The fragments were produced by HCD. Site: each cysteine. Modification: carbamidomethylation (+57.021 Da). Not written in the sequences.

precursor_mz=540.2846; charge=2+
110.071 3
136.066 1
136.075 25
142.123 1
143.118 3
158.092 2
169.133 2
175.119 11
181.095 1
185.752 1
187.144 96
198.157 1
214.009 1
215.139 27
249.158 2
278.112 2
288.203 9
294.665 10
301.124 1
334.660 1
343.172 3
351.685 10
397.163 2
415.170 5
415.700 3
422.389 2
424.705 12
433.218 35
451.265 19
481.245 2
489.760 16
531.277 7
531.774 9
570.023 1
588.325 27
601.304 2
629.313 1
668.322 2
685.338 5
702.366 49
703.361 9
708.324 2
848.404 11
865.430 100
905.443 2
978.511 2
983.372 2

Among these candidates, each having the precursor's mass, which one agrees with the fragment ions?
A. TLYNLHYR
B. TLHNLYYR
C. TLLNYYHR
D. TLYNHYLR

Pick D, TLYNHYLR. b and y ion matches: 11 for A, 7 for B, 7 for C and 13 for D.

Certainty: 99%
Marked peaks: 110.071 [immonium H], 136.075 [immonium Y], 158.092 [y1-NH3], 175.119 [y1], 187.144 [a2], 215.139 [b2], 278.112 [int YN], 288.203 [y2], 294.665 [y4 2+], 343.172 [y5-NH3 2+], 351.685 [y5 2+], 415.170 [int YNH], 424.705 [y6-NH3 2+], 433.218 [y6 2+], 451.265 [y3], 481.245 [y7-NH3 2+], 489.760 [y7 2+], 531.277 [prec-H2O 2+], 531.774 [prec-NH3 2+], 588.325 [y4], 685.338 [y5-NH3], 702.366 [y5], 848.404 [y6-NH3], 865.430 [y6], 905.443 [b7], 978.511 [y7]